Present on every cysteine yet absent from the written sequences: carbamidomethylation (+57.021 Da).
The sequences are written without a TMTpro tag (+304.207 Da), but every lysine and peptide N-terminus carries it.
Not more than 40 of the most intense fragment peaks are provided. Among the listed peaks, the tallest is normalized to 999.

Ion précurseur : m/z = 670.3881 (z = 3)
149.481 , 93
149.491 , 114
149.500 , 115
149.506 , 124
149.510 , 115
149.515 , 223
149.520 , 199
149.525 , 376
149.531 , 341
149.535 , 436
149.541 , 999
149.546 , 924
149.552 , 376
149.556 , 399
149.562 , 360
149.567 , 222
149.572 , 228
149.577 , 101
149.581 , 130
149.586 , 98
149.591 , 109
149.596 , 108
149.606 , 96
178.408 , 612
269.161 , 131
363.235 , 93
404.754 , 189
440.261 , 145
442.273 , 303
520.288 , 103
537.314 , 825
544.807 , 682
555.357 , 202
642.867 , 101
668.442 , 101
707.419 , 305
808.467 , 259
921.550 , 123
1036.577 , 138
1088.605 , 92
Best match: HLLGTFDLTGIPPAPR
Est. probability: 0.99
Other contenders: nothing close
Calculated mass: 2008.1430 Da | Error: -0.3 ppm | Intensity explained: 35% | Organism: Homo sapiens | Measured neutral mass: 2008.142 Da | Order not shown by the fragments: T5-F6, G10-I11, P13-R16
Peak labels: 440.261 [y4], 537.314 [y5], 269.161 [y5^2], 707.419 [y7], 808.467 [y8], 921.550 [y9], 1036.577 [y10], 442.273 [b1], 555.357 [b2], 668.442 [b3], 363.235 [b4^2], 1088.605 [b7], 544.807 [b7^2], 520.288 [y5-NH3], 404.754 [b5-H2O^2], 642.867 [b9-H2O^2]

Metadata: The sample was prepared from Homo sapiens. Conditions of this sample: strain: HCT116; material: cell lysate; extract: soluble fraction after 48-58 °C heat gradient; multiplexed treatments: water control, O-acetyl-ADP-ribose, ADP-ribose, nicotinamide, NAD, AMP (1 mM each). The protease here was trypsin. The instrument was Orbitrap Fusion Lumos, and the fragmentation method was HCD.